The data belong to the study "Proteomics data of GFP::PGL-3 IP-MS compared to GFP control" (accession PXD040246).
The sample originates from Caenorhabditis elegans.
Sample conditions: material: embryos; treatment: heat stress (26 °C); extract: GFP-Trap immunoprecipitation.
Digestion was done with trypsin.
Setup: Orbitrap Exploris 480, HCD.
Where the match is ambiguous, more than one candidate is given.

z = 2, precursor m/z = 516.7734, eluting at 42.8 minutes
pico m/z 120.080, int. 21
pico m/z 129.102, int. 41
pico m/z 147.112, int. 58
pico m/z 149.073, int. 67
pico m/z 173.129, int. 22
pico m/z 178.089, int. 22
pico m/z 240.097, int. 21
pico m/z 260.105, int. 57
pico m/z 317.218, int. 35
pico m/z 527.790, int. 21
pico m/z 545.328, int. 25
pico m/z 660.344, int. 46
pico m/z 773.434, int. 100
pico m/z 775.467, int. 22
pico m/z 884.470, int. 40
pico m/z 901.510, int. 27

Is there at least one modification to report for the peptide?
No modifications to list.

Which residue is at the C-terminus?
K (lysine).

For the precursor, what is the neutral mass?
A neutral mass of 1031.532 Da follows from (m/z − 1.00728) × 2.

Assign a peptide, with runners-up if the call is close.
MQLDIDGLK
P(correct): 0.99
Lower-ranked matches: n/a

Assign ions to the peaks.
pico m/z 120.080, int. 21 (unassigned)
pico m/z 129.102, int. 41 (y(1)-18)
pico m/z 147.112, int. 58 (y(1))
pico m/z 149.073, int. 67 (unassigned)
pico m/z 173.129, int. 22 (unassigned)
pico m/z 178.089, int. 22 (unassigned)
pico m/z 240.097, int. 21 (unassigned)
pico m/z 260.105, int. 57 (b(2))
pico m/z 317.218, int. 35 (y(3))
pico m/z 527.790, int. 21 (unassigned)
pico m/z 545.328, int. 25 (y(5))
pico m/z 660.344, int. 46 (y(6))
pico m/z 773.434, int. 100 (y(7))
pico m/z 775.467, int. 22 (unassigned)
pico m/z 884.470, int. 40 (y(8)-17)
pico m/z 901.510, int. 27 (y(8))

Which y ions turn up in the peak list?
y1, y3, y5, y6, y7 and y8.